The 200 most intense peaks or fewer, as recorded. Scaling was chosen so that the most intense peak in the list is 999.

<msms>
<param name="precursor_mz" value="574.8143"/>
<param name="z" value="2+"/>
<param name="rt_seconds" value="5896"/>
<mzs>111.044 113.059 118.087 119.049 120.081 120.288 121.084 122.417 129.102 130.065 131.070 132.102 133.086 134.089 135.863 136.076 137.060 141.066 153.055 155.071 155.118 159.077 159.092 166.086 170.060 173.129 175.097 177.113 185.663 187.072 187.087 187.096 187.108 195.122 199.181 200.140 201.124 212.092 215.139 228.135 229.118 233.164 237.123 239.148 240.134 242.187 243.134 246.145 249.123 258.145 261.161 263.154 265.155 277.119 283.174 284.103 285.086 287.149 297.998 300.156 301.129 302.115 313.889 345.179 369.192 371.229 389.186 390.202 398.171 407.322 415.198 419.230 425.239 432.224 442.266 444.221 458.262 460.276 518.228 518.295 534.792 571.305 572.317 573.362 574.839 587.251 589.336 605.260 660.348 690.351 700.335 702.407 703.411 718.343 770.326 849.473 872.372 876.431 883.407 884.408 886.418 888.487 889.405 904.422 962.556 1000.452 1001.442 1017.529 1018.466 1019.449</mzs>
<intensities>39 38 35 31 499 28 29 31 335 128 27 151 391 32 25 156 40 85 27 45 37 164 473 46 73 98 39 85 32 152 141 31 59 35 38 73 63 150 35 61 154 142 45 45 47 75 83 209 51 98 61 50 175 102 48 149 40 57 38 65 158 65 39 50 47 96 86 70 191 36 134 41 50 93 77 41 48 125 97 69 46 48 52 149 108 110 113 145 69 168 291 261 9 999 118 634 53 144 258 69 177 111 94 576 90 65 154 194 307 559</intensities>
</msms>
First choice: GEIFELKAEL, 99%
Mods: none | Formula: C53H85N11O17 | Theoretical neutral mass: 1147.6125 Da | Error: +1.4 ppm | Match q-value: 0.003 | Precursor neutral mass: 1147.614 Da | Order not shown by the fragments: G1-E2, E5-L6, K7-A8
Peak annotations: 849.473 = y7+, 120.081 = imm F, 702.407 = y6+, 1017.529 = b9+, 159.077 = a2+, 187.072 = b2+, 132.102 = y1+, 460.276 = y4+, 888.487 = b8+, 371.229 = internal ELK, 962.556 = y8+, 243.134 = y2-H2O+, 442.266 = y4-H2O+, 390.202 = internal EIF, 518.295 = internal FELK, 300.156 = b3+, 425.239 = y7++, 121.084 = imm F isotope, 703.411 = y6+ isotope
Likely co-fragmented peptide: KEMESIWNL (2+, m/z 575.29): 246.145 = y2+, 258.145 = b2+, 389.186 = b3+, 432.224 = y3+, 518.228 = b4+, 605.260 = b5+, 718.343 = b6+, 904.422 = b7+, 1018.466 = b8+

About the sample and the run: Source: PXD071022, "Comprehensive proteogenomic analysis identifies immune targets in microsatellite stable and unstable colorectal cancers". Taxon: Homo sapiens. Recorded for this sample: material: primary tumor tissue (colon); clinical group: colorectal adenocarcinoma; extract: HLA class I peptides (W6/32 immunoprecipitation). The peptides were measured without protease digestion. Acquisition was done on Orbitrap Ascend.